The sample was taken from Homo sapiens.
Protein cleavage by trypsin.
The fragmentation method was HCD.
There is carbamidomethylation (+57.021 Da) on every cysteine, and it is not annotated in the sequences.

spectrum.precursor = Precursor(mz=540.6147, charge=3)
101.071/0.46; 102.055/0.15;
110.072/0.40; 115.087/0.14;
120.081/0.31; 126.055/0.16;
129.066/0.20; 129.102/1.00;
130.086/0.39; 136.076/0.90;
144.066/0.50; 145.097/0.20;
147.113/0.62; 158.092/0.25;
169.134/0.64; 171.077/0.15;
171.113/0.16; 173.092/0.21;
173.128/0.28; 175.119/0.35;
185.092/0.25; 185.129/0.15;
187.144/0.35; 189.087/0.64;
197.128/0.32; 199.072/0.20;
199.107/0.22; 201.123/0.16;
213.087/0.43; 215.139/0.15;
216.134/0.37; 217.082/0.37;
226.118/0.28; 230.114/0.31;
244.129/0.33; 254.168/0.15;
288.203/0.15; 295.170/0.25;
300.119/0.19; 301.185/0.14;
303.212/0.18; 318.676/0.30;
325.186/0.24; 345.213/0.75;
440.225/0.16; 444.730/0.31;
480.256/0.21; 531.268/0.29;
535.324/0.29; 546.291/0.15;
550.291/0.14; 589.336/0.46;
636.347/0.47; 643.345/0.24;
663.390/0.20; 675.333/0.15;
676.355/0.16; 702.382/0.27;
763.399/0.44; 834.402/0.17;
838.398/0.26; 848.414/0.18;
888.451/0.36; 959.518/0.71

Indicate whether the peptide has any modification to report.
No, nothing to report.

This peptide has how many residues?
A total of 15 residues.

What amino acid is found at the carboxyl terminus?
Lysine, i.e. K.

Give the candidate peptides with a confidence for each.
DTTQSKPVSSPFPTK
ID confidence: 0.99
Next best: n/a

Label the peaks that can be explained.
101.071 immonium Q; 120.081 immonium F; 129.102 y1-H2O; 130.086 y1-NH3; 147.113 y1; 189.087 a2; 199.072 b2-H2O; 217.082 b2; 295.170 y5^2; 300.119 b3-H2O; 345.213 y3; 589.336 y5; 643.345 y12-NH3^2; 702.382 y13^2; 763.399 y7; 959.518 y9

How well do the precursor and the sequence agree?
m/z (calc) = 540.6140; error = +1.2 ppm.

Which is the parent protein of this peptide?
Nuclear pore complex protein Nup50 (NUP50, Q9UKX7), residues 306 to 320.

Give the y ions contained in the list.
y1, y3, y5, y7, y9 and y13.